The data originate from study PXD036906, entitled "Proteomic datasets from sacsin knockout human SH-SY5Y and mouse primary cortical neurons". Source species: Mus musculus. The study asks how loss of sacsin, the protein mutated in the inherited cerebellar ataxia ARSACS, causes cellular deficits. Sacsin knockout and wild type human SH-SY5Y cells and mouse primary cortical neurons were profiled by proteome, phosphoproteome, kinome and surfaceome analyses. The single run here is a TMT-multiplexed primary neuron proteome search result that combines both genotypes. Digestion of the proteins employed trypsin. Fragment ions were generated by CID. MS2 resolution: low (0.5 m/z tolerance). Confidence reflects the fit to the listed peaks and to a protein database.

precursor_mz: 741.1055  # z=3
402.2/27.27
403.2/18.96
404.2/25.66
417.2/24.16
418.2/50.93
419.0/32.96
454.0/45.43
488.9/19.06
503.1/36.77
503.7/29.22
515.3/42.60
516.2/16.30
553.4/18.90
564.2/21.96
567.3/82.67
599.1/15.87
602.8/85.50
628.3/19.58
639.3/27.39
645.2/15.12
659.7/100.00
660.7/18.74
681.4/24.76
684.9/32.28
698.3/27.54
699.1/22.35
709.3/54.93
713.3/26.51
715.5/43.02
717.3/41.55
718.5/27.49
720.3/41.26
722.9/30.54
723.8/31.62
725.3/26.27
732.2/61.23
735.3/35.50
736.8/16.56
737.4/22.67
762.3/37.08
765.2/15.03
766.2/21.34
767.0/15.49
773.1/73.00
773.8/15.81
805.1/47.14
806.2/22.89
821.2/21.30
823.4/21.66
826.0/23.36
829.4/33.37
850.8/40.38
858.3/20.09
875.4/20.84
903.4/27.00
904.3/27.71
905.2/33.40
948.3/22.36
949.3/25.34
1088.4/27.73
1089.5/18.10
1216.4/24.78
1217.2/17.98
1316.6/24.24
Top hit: [TMT6plex]-LAGQVHAVQALVQLFLER (very high, 99%)
Modified residues: a TMT 6/10/11-plex tag on the N-terminus | Mass error: +0.0 ppm | Intensity explained: 37% | Backbone bonds with an ion: 10 of 17 | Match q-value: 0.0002 | Protein match: Wings apart-like protein homolog (Wapl, Q65Z40) | Protein's organism: Mus musculus | Measured neutral mass: 2220.295 Da | Residues whose order the peaks leave open: L1-V5, V8-Q9, L16-R18
Peak identities:
* 417.2 = y3
* 418.2 = b6++
* 454.0 = b7++
* 564.2 = y4
* 567.3 = b9++
* 602.8 = b10++
* 659.7 = b11++
* 681.4 = b5-NH3
* 698.3 = b5
* 709.3 = b12++
* 735.3 = precursor-H2O+++
* 762.3 = y13++
* 773.1 = b13++
* 829.4 = b14++
* 903.4 = b15++
* 904.3 = y7 or y16++